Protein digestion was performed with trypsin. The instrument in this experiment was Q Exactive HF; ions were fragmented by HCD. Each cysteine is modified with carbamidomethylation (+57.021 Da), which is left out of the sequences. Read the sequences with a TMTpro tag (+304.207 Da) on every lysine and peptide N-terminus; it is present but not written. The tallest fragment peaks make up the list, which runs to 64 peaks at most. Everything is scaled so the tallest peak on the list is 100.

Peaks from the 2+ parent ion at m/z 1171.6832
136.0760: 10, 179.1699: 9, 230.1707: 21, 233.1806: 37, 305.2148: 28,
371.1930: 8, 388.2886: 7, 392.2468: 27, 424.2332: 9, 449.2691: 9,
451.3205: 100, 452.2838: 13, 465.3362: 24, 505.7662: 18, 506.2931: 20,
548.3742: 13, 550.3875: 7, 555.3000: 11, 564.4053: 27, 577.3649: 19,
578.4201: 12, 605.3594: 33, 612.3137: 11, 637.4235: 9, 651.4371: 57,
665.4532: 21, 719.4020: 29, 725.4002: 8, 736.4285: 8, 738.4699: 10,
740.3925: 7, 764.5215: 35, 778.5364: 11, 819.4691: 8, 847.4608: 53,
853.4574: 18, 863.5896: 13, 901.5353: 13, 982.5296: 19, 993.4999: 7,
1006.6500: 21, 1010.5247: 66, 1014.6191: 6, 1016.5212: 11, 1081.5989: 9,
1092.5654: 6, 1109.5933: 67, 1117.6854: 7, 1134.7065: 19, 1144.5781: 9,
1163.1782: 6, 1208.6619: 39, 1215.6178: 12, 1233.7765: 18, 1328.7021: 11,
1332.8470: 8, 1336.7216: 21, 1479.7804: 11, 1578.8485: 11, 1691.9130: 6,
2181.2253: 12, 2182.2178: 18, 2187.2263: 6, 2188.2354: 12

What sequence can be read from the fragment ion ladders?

In neutral form, the 2+ precursor at m/z 1171.6832 has a mass of 2341.352 Da.

y series from the C-terminal end, starting value H2O + H+ (19.018):
y1 451.3205: +432.3027 = K(+304.21)
y2 564.4053: +113.0848 = L/I
y3 651.4371: +87.0318 = S
y4 764.5215: +113.0844 = L/I
y5 863.5896: +99.0681 = V
y6 1006.6500: +143.0604 = E(+14.02)
y7 1134.7065: +128.0565 = Q
y8 1233.7765: +99.0700 = V
y9 1332.8470: +99.0705 = V
Between the last y ion and the whole peptide (MH+): 1009.51 = a stretch that the mass alone does not identify

b-ion series, N-terminus onward, starting at 1.007 (a proton):
b1 392.2468: +391.2395 = S with the terminal +304.21
b2 449.2691: +57.0223 = G
b3 506.2931: +57.0240 = G
b4 605.3594: +99.0663 = V
b5 719.4020: +114.0426 = N
b6 847.4608: +128.0588 = Q
b7 1010.5247: +163.0639 = Y
b8 1109.5933: +99.0686 = V
b9 1208.6619: +99.0686 = V
b10 1336.7216: +128.0597 = Q
b11 1479.7804: +143.0588 = E(+14.02)
b12 1578.8485: +99.0681 = V

Match = SGGVNQYVVQE[Methyl]VLSIK, mass (calc.) = 2341.350 Da. The ladders do not distinguish L from I.

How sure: 90%
Ions assigned: 136.0760 = Imm-Y | 305.2148 = cleaved tag | 371.1930 = internal-VQE[Methyl] | 392.2468 = b1 | 449.2691 = b2 | 451.3205 = y1 | 506.2931 = b3 | 564.4053 = y2 | 577.3649 = a4 | 605.3594 = b4 | 651.4371 = y3 | 719.4020 = b5 | 764.5215 = y4 | 819.4691 = a6 | 847.4608 = b6 | 863.5896 = y5 | 982.5296 = a7 | 993.4999 = b7-NH3 | 1006.6500 = y6 | 1010.5247 = b7 | 1081.5989 = a8 | 1092.5654 = b8-NH3 | 1109.5933 = b8 | 1117.6854 = y7-NH3 | 1134.7065 = y7 | 1163.1782 = parent-NH3²⁺ | 1208.6619 = b9 | 1233.7765 = y8 | 1332.8470 = y9 | 1336.7216 = b10 | 1479.7804 = b11 | 1578.8485 = b12